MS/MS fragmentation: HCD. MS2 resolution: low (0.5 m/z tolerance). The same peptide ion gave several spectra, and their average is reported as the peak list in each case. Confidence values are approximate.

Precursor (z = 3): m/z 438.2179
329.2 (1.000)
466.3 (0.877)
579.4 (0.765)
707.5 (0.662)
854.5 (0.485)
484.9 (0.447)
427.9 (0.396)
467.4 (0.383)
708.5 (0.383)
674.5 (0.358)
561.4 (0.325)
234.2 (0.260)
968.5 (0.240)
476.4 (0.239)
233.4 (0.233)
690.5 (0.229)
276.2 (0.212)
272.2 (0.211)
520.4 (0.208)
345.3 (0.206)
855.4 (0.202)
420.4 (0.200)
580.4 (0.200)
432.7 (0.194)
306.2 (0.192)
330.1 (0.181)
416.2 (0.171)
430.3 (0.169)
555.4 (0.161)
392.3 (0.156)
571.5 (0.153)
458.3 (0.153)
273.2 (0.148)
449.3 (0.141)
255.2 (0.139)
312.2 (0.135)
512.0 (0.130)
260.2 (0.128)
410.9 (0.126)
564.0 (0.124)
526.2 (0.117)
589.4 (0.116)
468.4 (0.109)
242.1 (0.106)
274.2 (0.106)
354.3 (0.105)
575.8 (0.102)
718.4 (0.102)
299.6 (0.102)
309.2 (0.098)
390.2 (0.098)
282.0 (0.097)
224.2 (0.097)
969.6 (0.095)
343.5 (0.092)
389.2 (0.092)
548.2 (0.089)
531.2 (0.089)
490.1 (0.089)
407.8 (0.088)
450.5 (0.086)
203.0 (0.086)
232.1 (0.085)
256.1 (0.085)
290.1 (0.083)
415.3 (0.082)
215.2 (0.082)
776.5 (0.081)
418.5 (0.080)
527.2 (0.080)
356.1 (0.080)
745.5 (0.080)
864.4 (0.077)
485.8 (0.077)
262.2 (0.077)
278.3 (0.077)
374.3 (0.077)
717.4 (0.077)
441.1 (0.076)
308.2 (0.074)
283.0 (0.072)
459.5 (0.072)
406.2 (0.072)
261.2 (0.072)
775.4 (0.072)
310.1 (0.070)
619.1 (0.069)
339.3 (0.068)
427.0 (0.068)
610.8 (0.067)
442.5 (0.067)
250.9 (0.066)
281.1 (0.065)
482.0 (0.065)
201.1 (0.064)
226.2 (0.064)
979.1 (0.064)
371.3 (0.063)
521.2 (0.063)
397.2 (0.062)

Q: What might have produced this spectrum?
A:
1. GESANFQLHGPR | 99%

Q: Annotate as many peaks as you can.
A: 255.2 -> y2-NH3+; 272.2 -> y2+; 312.2 -> y3-NH3+; 329.2 -> y3+; 345.3 -> b4+; 354.3 -> y6++; 427.9 -> y7++; 441.1 -> b5-H2O+; 449.3 -> y4-NH3+; 466.3 -> y4+; 484.9 -> y8++; 520.4 -> y9++; 561.4 -> y5-H2O+; 564.0 -> y10++; 579.4 -> y5+; 580.4 -> y5+ isotope; 707.5 -> y6+; 708.5 -> y6+ isotope; 854.5 -> y7+; 855.4 -> y7+ isotope; 968.5 -> y8+; 969.6 -> y8+ isotope

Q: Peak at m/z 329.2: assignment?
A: Peak at m/z 329.2, assigned y3+: the last 3 residues (GPR), charge 1+.

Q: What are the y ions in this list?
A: y2, y3, y4, y5, y6, y7, y8, y9 and y10.